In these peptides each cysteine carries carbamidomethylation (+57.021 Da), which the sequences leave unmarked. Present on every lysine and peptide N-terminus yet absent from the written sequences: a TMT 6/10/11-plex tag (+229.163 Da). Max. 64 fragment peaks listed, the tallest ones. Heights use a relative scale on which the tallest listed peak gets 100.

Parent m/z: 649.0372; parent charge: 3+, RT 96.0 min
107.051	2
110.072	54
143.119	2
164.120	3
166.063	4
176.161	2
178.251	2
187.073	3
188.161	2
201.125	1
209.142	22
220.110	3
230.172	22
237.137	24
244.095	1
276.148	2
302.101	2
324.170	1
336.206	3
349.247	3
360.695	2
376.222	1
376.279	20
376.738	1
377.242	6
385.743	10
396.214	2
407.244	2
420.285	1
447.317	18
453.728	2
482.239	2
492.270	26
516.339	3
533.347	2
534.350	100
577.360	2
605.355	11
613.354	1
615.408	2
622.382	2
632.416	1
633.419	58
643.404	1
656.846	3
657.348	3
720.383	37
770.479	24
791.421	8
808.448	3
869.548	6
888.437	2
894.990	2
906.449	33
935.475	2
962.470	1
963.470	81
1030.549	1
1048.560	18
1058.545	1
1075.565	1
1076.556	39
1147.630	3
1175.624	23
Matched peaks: 534.350 (y3), 963.470 (b7), 633.419 (y4), 110.072 (imm. H), 1076.556 (b8), 720.383 (b4), 906.449 (b6), 492.270 (b2), 770.479 (y5), 237.137 (int. VH), 1175.624 (b9), 230.172 (intact tag), 209.142 (int. VH-CO), 376.279 (y1), 447.317 (y2), 1048.560 (a8), 605.355 (b3), 385.743 (y5(2+)), 791.421 (b5), 869.548 (y6), 377.242 (b1), 187.073 (int. DA), 657.348 (b10(2+) iso1), 336.206 (int. VHV), 656.846 (b10(2+)), 349.247 (a1), 516.339 (y3-H2O), 1147.630 (a9), 302.101 (int. DAN[+0.9840]), 615.408 (y4-H2O), 407.244 (int. GIVH), 888.437 (b6-H2O), 577.360 (a3), 935.475 (a7), 244.095 (int. AN[+0.9840]G), 324.170 (int. HVS), 1058.545 (b8-H2O), 376.738 (y5-H2O(2+))
Suggested sequence: FDIDAN[+0.9840]GIVHVSAK - confident, 99%
Calculated mass: 1944.0722 Da; Mass error: +9.0 ppm; Matched intensity: 93%; Cleavages seen: 13 of 13; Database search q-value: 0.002; Observed mass: 1944.090 Da

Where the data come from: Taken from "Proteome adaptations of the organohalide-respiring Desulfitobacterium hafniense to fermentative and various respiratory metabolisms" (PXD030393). Species of origin: Desulfitobacterium hafniense DCB-2. Sample details: strain: DCB-2; material: cells; extract: OFF-Gel peptide fraction; fraction: 02. The digestion used trypsin. Recorded with HCD fragmentation (instrument: Orbitrap Fusion Lumos).